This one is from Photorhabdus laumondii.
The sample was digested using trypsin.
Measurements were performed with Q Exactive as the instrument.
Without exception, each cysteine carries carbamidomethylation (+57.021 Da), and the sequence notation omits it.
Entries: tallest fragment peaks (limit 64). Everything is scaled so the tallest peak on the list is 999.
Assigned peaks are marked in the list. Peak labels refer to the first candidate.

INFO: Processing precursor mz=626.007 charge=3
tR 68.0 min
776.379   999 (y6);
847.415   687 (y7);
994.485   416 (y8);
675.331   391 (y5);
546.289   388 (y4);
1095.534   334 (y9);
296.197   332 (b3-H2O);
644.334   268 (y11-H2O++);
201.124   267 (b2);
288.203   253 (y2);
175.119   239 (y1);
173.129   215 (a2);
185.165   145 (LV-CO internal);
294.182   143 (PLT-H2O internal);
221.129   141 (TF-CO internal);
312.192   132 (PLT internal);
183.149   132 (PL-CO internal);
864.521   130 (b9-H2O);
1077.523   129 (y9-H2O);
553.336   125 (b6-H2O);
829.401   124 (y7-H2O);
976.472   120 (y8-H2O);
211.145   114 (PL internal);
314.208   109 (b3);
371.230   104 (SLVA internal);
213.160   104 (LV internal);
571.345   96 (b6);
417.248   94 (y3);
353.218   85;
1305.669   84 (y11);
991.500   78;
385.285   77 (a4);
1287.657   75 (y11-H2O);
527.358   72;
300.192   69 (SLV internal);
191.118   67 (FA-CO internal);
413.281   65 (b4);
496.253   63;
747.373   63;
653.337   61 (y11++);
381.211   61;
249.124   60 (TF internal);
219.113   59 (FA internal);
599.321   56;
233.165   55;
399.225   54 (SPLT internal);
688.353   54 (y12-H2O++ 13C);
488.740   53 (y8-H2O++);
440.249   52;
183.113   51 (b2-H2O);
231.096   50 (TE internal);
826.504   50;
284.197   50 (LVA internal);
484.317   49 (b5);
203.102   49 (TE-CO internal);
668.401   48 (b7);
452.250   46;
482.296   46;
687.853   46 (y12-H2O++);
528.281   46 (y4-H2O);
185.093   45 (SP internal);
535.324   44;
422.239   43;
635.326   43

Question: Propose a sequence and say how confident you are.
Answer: {"LSLVASPLTFATEEEIR": "confident"}

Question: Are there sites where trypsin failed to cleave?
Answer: The peptide contains none.